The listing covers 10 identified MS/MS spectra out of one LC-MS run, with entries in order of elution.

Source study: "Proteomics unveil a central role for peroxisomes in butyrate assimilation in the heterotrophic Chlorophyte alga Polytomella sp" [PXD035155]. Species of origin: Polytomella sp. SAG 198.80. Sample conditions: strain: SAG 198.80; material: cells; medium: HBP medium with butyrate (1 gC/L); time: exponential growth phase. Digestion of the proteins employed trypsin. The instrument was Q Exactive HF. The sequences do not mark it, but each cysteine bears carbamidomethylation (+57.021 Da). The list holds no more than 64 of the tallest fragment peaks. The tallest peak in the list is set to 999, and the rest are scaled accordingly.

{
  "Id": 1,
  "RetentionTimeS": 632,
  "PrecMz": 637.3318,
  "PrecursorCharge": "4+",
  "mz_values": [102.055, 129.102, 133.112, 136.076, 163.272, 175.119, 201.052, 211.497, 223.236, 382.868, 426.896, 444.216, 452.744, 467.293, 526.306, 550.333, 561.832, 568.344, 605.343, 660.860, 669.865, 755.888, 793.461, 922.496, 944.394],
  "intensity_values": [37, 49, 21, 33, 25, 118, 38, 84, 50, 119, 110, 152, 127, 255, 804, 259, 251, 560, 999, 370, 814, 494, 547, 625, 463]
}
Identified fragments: 175.119 y1 | 526.306 y9(2+) | 561.832 y10(2+) | 605.343 y11(2+) | 669.865 y12(2+) | 755.888 y14(2+) | 467.293 b5 | 568.344 b6 | 793.461 b9 | 922.496 b10 | 660.860 y12-H2O(2+) | 550.333 b6-H2O | 452.744 b10-H2O(2+) | 102.055 Imm-E
Leading candidate: KPVAATPAGENGDESAPTTARPPRR, probability 90%
Precursor error: -0.6 ppm; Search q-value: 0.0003

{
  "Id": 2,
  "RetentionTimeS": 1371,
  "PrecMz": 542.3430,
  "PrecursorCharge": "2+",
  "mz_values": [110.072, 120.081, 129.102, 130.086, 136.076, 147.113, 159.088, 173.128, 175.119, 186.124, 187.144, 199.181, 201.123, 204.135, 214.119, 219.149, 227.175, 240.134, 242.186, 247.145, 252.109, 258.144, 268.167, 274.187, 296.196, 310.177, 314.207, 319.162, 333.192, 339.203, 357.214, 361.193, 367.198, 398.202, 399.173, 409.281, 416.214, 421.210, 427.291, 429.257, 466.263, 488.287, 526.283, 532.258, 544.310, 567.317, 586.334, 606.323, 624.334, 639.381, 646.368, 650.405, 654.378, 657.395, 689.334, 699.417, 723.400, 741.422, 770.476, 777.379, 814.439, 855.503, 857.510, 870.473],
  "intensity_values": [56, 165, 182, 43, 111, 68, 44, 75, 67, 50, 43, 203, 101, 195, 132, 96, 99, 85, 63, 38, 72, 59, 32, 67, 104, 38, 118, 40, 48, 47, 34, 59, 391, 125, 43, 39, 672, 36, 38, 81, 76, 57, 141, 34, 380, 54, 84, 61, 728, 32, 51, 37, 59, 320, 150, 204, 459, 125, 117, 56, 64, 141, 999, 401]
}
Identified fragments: 147.113 y1 | 204.135 y2 | 319.162 y3 | 416.214 y4 | 544.310 y5 | 657.395 y6 | 770.476 y7 | 857.510 y8 | 429.257 y8(2+) | 227.175 b2 | 314.207 b3 | 427.291 b4 | 129.102 y1-H2O | 130.086 y1-NH3 | 186.124 y2-H2O | 398.202 y4-H2O | 639.381 y6-H2O | 296.196 b3-H2O | 409.281 b4-H2O | 199.181 a2 | 173.128 internal-LS-CO | 201.123 internal-LS | 242.186 internal-LK
Leading candidate: LLSLLKPDGK, probability 99%
Precursor error: +1.4 ppm; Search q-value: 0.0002

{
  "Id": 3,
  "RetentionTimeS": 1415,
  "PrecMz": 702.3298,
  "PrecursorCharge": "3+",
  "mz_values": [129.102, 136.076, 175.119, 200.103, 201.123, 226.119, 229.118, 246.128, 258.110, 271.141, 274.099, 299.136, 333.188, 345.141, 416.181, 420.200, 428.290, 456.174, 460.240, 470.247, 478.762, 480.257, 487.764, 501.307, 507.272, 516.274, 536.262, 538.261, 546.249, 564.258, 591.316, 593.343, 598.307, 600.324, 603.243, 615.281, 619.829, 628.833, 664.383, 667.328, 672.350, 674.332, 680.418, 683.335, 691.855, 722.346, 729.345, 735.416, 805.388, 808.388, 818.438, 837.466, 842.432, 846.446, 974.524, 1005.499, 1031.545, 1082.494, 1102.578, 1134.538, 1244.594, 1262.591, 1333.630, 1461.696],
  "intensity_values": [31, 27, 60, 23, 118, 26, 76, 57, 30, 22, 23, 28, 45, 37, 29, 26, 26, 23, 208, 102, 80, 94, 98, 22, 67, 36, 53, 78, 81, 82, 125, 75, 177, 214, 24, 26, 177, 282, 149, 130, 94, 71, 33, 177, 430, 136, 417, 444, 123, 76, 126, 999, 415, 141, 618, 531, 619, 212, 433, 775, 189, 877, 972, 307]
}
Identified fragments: 175.119 y1 | 333.188 y3 | 470.247 y4 | 598.307 y5 | 729.345 y6 | 842.432 y7 | 1005.499 y8 | 1134.538 y9 | 1262.591 y10 | 1333.630 y11 | 1461.696 y12 | 229.118 b2 | 1244.594 y10-H2O | 722.346 y12-H2O(2+) | 201.123 a2 | 200.103 internal-AQ | 258.110 internal-QE | 271.141 internal-AAQ | 345.141 internal-SGEA | 136.076 Imm-Y
Leading candidate: VESGEAAQAQEYLMQHSAR, probability 99%
Precursor error: +1.5 ppm; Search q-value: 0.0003

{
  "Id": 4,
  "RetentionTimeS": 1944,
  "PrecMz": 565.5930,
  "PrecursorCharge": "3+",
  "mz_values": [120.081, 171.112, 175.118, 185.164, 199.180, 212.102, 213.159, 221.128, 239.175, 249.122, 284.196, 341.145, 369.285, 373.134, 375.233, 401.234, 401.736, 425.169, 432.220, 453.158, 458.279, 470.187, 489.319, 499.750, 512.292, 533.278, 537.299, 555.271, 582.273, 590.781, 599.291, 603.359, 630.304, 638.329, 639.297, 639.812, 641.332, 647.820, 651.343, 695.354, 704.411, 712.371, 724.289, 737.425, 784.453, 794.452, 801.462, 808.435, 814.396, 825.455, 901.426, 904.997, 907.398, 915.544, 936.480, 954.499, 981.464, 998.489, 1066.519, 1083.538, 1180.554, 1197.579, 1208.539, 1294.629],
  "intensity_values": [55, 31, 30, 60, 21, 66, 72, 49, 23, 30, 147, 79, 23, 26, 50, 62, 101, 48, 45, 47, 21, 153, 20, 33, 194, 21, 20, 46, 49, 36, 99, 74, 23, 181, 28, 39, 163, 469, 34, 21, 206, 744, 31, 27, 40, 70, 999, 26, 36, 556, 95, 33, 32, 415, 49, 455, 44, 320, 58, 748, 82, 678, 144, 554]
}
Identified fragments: 537.299 y4 | 651.343 y5 | 814.396 y6 | 901.426 y7 | 998.489 y8 | 499.750 y8(2+) | 981.464 y8-NH3 | 555.271 y9-H2O(2+) | 120.081 Imm-F
Leading candidate: DGFTFEPSYNFDKK, probability 90%
Precursor error: -3.1 ppm; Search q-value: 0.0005
Probably co-isolated: LGLIPNEEIAEHSLR (3+, m/z 564.31): 171.112 b2 | 175.118 y1 | 284.196 b3 | 375.233 y3 | 512.292 y4 | 641.332 y5 | 712.371 y6 | 825.455 y7 | 954.499 y8 | 1083.538 y9 | 1197.579 y10 | 1294.629 y11

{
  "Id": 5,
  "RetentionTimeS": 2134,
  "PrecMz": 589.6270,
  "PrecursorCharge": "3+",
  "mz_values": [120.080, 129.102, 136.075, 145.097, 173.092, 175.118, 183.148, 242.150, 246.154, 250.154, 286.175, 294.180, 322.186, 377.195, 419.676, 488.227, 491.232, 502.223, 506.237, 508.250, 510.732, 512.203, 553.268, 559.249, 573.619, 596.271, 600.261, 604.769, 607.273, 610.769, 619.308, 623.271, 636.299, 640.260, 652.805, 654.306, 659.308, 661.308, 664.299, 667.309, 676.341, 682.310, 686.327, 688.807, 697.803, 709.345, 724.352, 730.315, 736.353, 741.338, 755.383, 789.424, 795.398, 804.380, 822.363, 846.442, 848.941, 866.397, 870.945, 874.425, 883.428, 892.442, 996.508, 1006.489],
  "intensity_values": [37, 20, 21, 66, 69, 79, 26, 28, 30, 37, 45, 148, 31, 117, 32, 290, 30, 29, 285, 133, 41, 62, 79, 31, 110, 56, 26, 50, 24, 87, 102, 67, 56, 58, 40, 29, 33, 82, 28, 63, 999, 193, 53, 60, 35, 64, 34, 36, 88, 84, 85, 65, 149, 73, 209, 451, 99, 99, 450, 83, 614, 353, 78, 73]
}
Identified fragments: 175.118 y1 | 553.268 y4 | 682.310 y5 | 795.398 y6 | 892.442 y7 | 664.299 y5-H2O | 874.425 y7-H2O | 120.080 Imm-F | 136.075 Imm-Y
Leading candidate: AGDIGFSAGVPLETYNR, probability 90%
Precursor error: -2.5 ppm; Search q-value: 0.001

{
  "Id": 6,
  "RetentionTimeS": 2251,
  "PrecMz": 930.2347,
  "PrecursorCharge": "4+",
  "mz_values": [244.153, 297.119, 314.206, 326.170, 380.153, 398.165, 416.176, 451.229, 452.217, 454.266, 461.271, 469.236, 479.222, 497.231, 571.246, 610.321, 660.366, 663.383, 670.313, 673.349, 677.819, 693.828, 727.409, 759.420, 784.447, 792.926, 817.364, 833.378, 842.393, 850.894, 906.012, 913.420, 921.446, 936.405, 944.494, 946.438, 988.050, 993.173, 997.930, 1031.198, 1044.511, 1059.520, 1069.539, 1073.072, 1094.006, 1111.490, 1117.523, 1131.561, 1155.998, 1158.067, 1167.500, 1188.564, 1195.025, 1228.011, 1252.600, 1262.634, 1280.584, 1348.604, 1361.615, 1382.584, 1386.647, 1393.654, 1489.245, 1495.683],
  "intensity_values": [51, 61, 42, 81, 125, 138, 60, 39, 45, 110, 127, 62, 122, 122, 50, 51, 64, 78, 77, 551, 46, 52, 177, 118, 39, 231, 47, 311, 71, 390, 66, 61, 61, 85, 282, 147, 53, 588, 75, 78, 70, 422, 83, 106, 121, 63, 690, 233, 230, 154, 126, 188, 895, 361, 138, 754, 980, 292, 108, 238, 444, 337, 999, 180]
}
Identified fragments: 461.271 y5 | 673.349 y7 | 833.378 y8 | 1117.523 y11 | 1280.584 y12 | 1393.654 y13 | 1262.634 y23(2+) | 1489.245 y27(2+) | 993.173 y27(3+) | 416.176 b4 | 297.119 b3-H2O | 398.165 b4-H2O | 497.231 b5-H2O | 610.321 b6-H2O | 314.206 internal-TVI | 326.170 internal-PVE | 454.266 internal-PVEK
Leading candidate: EGQTVILPVEKPIKPEGHLQMLYGNLCPDGSVAK, probability 90%
Precursor error: -4.6 ppm; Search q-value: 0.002

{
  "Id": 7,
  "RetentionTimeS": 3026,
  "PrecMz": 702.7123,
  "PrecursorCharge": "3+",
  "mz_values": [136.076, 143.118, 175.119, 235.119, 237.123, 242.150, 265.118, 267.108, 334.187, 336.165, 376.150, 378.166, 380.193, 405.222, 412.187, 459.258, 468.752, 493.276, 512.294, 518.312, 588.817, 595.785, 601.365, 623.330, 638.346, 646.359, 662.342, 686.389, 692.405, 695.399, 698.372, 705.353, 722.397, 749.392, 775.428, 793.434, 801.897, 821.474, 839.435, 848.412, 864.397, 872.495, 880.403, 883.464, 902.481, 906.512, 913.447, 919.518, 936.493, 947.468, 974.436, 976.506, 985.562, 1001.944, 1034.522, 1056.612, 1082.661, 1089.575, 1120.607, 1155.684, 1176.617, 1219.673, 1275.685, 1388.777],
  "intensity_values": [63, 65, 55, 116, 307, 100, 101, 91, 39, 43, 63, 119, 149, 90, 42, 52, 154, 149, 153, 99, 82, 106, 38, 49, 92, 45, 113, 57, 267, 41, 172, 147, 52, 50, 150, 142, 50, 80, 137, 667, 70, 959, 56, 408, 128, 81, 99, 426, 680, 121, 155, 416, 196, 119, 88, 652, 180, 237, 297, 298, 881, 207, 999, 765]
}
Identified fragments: 175.119 y1 | 692.405 y6 | 839.435 y7 | 936.493 y8 | 468.752 y8(2+) | 1120.607 y10 | 1219.673 y11 | 265.118 b2 | 412.187 b3 | 872.495 y8-CH4SO | 1056.612 y10-CH4SO | 1155.684 y11-CH4SO | 237.123 a2 | 136.076 Imm-Y
Leading candidate: TYFLQPHVAIPM[+15.9949]GFSILR, probability 90%
Precursor error: +0.9 ppm; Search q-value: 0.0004

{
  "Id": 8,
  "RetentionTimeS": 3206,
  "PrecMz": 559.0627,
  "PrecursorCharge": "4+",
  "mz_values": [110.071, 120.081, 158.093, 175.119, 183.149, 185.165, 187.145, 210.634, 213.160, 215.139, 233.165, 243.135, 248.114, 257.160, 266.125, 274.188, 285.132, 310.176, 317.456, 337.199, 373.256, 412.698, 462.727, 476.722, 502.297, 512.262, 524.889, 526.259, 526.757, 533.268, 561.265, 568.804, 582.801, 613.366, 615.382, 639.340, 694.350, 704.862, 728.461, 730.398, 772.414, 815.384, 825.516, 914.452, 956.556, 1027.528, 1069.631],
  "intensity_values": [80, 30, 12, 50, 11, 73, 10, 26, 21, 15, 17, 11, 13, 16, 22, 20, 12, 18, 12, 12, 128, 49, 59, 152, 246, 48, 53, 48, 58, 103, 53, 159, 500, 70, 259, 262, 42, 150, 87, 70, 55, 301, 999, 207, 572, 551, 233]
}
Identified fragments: 175.119 y1 | 274.188 y2 | 373.256 y3 | 502.297 y4 | 615.382 y5 | 728.461 y6 | 825.516 y7 | 956.556 y8 | 1069.631 y9 | 213.160 b2 | 772.414 b7 | 1027.528 b10 | 582.801 b11(2+) | 639.340 b12(2+) | 704.862 b13(2+) | 158.093 y1-NH3 | 257.160 y2-NH3 | 243.135 y4-NH3(2+) | 185.165 a2 | 266.125 internal-GAH | 285.132 internal-HF | 110.071 Imm-H | 120.081 Imm-F
Leading candidate: LVGAHFFSPAHIMPLLEVVR, probability 99%
Precursor error: -1.1 ppm; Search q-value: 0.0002

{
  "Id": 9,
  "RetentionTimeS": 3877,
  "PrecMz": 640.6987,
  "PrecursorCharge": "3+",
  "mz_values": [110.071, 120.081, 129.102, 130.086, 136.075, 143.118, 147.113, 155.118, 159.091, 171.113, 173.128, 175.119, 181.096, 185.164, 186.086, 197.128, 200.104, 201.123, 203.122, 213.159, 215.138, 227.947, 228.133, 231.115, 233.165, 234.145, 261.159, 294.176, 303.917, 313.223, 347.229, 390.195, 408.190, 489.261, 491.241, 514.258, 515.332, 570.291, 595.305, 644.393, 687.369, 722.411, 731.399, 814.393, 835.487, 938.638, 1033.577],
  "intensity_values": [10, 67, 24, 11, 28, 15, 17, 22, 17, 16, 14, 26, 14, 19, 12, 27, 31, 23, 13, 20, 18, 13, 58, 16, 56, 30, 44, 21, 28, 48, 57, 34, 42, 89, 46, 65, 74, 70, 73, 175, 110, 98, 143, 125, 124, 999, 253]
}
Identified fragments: 147.113 y1 | 234.145 y2 | 347.229 y3 | 722.411 y6 | 835.487 y7 | 261.159 b2 | 129.102 y1-H2O | 130.086 y1-NH3 | 215.138 y4-NH3(2+) | 233.165 a2 | 687.369 internal-PTLFEV | 120.081 Imm-F
Leading candidate: LFAQINSLPTLFEVISK, probability 90%
Precursor error: -1.3 ppm; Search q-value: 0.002

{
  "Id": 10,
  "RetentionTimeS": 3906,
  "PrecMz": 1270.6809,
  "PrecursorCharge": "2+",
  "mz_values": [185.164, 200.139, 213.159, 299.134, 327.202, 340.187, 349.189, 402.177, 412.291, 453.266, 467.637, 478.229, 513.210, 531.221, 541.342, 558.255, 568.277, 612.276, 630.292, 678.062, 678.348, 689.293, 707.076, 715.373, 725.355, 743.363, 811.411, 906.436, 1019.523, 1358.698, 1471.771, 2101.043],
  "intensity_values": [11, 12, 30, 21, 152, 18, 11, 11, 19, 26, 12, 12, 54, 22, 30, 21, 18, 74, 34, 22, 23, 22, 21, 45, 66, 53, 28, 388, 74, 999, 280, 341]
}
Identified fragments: 349.189 y3 | 478.229 y4 | 678.348 y6 | 906.436 y8 | 1019.523 y9 | 1358.698 y12 | 1471.771 y13 | 2101.043 y19 | 213.159 b2 | 327.202 b3 | 200.139 y2-H2O | 185.164 a2 | 299.134 internal-PNS | 340.187 internal-LPE | 453.266 internal-LPEL | 531.221 internal-PNSMT | 558.255 internal-PMSIE | 630.292 internal-PNSMTV | 689.293 internal-PMSIEM
Leading candidate: VINIPNSMTVLPELLPMSIEMAK, probability 90%
Precursor error: +0.3 ppm; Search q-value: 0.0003